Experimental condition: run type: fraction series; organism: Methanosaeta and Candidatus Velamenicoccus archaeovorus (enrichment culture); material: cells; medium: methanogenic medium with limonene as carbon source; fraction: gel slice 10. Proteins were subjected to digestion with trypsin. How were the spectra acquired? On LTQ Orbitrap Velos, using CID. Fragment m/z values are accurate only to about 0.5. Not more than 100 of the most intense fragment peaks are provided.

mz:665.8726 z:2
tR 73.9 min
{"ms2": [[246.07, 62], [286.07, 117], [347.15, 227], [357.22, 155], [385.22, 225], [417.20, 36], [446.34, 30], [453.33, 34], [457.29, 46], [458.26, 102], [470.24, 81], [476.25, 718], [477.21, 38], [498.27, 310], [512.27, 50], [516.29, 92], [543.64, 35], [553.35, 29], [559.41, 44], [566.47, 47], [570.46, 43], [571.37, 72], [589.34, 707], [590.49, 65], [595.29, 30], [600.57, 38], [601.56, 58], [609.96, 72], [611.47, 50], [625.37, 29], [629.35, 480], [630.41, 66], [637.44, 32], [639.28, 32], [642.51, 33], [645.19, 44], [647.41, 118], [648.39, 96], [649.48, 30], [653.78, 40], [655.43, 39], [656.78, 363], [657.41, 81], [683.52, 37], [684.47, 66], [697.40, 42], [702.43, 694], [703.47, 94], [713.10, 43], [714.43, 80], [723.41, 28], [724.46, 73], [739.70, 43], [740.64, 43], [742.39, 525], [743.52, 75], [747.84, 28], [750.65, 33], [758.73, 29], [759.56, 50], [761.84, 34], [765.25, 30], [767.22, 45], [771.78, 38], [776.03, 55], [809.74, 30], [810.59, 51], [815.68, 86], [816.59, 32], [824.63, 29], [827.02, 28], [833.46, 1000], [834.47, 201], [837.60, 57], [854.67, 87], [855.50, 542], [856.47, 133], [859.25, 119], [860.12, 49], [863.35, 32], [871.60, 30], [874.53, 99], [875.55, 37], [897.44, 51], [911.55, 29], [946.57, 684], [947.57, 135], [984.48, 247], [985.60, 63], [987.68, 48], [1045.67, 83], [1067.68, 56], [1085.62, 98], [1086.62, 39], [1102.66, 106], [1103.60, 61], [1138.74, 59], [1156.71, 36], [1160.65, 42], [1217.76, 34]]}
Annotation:
246.07,y2
286.07,b3
347.15,y3
357.22,a4
385.22,b4
458.26,y4-H2O
470.24,a5
476.25,y4
477.21,y4 isotope
498.27,b5
571.37,y5-H2O
589.34,y5
590.49,y5 isotope
629.35,b6
630.41,b6 isotope
656.78,prec-H2O^2
684.47,y6-H2O
702.43,y6
703.47,y6 isotope
714.43,a7
724.46,b7-H2O
742.39,b7
743.52,b7 isotope
833.46,y7
834.47,y7 isotope
855.50,b8
856.47,b8 isotope
946.57,y8
947.57,y8 isotope
984.48,b9
985.60,b9 isotope
1045.67,y9
1067.68,b10-H2O
1085.62,b10
1086.62,b10 isotope
1156.71,b11
1160.65,y10
Suggested sequence: IGDVLMLLETAR
Certainty: firm, 99%
Modifications: none; Chemical formula: C58H103N15O18S; Observed mass: 1329.731 Da; Order not shown by the fragments: I1-G2